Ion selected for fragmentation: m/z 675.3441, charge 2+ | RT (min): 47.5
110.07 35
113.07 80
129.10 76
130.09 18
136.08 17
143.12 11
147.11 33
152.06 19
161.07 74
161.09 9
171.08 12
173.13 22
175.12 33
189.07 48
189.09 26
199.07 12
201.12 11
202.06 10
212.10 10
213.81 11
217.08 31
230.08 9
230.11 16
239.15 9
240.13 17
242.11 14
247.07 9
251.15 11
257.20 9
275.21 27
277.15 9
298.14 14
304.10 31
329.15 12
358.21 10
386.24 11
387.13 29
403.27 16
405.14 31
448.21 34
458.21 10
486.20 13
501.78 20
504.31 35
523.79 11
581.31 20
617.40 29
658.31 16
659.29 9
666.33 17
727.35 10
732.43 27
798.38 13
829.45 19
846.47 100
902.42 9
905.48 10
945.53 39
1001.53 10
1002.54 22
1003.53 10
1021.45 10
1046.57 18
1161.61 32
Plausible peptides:
* GMDTVNDITQKK	fairly high, 90%
Modified residues: none; Molecular formula: C55H96N16O21S; Theoretical neutral mass: 1348.6657 Da; Matched intensity: 63%; Precursor neutral mass: 1348.674 Da
Interpreted peaks:
110.07 35 ?
113.07 80 ?
129.10 76 y1-H2O
130.09 18 y1-NH3
136.08 17 ?
143.12 11 ?
147.11 33 y1
152.06 19 ?
161.07 74 a2
161.09 9 ?
171.08 12 ?
173.13 22 int(TV-CO)
175.12 33 ?
189.07 48 b2
189.09 26 int(DT-CO)
199.07 12 int(DT-H2O)
201.12 11 int(TV)
202.06 10 ?
212.10 10 int(TQ-H2O)
213.81 11 ?
217.08 31 int(DT)
230.08 9 int(ND)
230.11 16 int(TQ)
239.15 9 ?
240.13 17 ?
242.11 14 ?
247.07 9 int(MD)
251.15 11 ?
257.20 9 y2-H2O
275.21 27 y2
277.15 9 ?
298.14 14 ?
304.10 31 b3
329.15 12 int(VND)
358.21 10 int(TQK)
386.24 11 y3-NH3
387.13 29 b4-H2O
403.27 16 y3
405.14 31 b4
448.21 34 ?
458.21 10 ?
486.20 13 b5-H2O
501.78 20 ?
504.31 35 y4
523.79 11 y9++
581.31 20 y10++
617.40 29 y5
658.31 16 ?
659.29 9 ?
666.33 17 ?
727.35 10 ?
732.43 27 y6
798.38 13 ?
829.45 19 ?
846.47 100 y7
902.42 9 ?
905.48 10 ?
945.53 39 y8
1001.53 10 ?
1002.54 22 ?
1003.53 10 ?
1021.45 10 ?
1046.57 18 y9
1161.61 32 y10

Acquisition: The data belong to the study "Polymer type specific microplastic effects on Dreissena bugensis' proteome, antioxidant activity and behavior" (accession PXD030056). Organism of origin: Dreissena rostriformis bugensis. Protease used: trypsin. Measured on Q Exactive HF-X.